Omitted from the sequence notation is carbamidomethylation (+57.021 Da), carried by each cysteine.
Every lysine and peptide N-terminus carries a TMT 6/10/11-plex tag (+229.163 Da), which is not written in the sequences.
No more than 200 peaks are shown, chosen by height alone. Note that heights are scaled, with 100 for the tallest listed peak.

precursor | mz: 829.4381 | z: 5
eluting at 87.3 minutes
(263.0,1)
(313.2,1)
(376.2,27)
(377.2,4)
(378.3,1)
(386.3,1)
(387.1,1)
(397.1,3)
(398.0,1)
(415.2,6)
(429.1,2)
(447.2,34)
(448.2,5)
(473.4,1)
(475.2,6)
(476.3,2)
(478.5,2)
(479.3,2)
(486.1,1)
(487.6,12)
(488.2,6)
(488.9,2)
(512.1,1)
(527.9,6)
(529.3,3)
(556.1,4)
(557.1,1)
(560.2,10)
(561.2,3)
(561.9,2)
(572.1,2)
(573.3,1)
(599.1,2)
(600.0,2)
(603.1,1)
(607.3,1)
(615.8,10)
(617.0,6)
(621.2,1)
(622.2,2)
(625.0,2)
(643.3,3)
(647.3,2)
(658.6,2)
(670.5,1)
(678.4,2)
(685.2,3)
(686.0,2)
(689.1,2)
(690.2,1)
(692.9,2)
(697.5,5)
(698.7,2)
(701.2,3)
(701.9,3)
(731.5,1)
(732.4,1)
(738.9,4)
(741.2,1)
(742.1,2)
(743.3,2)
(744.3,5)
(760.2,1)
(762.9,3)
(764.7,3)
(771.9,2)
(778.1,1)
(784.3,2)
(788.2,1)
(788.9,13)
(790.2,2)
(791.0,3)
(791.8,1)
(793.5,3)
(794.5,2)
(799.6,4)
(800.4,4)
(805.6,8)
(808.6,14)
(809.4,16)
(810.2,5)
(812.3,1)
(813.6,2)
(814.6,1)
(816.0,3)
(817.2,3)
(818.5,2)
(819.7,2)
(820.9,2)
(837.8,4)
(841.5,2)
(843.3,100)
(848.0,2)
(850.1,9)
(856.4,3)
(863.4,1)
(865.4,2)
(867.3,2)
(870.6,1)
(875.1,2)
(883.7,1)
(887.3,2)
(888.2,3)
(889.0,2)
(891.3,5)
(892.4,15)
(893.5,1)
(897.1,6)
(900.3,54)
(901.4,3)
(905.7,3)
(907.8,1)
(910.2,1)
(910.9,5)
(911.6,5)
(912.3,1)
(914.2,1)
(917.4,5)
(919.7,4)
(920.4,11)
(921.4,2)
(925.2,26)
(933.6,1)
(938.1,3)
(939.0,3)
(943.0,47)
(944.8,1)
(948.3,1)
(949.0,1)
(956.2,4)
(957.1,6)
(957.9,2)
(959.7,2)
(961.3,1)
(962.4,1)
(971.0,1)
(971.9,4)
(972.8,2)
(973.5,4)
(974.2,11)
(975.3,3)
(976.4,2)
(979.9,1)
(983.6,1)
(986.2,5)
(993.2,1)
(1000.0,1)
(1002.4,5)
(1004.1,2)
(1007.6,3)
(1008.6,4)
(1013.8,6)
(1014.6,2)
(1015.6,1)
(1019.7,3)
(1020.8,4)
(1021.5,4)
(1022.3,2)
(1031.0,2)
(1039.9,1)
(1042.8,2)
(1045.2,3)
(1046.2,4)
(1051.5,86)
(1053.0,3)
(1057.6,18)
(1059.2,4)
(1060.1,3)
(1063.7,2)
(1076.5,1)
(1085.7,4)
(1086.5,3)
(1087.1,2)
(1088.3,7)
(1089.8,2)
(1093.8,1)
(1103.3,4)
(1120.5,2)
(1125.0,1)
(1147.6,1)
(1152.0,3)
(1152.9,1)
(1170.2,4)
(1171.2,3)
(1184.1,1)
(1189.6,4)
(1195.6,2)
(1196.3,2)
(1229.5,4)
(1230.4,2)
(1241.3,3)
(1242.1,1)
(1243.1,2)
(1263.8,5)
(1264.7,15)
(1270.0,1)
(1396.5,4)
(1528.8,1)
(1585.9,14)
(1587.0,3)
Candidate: GWVLGPNNYYSFASQQQKPEDSTIPSTELAK 90%
Mods: only the fixed ones; Formula: C179[13C]12H291N42[15N]3O57; Monoisotopic mass: 4142.1569 Da; Error: -0.7 ppm; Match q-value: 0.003; Source protein: 26S proteasome non-ATPase regulatory subunit 8 (Psmd8, Q9CX56); Protein positions: 310-340; Protein's organism: Mus musculus
Peaks accounted for: 376.2 -> y1+; 447.2 -> y2+; 560.2 -> y3+; 974.2 -> y7+; 487.6 -> y7++; 809.4 -> y13++; 1051.5 -> y15++; 572.1 -> b3+; 685.2 -> b4+; 615.8 -> b9++; 850.1 -> b13++; 377.2 -> y1+ 13C; 448.2 -> y2+ 13C; 561.2 -> y3+ 13C; 573.3 -> b3+ 13C; 975.3 -> y7+ 13C

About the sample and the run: Species of origin: Mus musculus. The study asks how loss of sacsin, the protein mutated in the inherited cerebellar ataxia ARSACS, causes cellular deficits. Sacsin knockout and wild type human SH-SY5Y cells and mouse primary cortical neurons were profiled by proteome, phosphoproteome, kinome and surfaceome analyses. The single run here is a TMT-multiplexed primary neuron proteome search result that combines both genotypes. The digesting enzyme was trypsin. How were the ions fragmented? By CID. The fragment scans are low resolution (about ±0.5 m/z).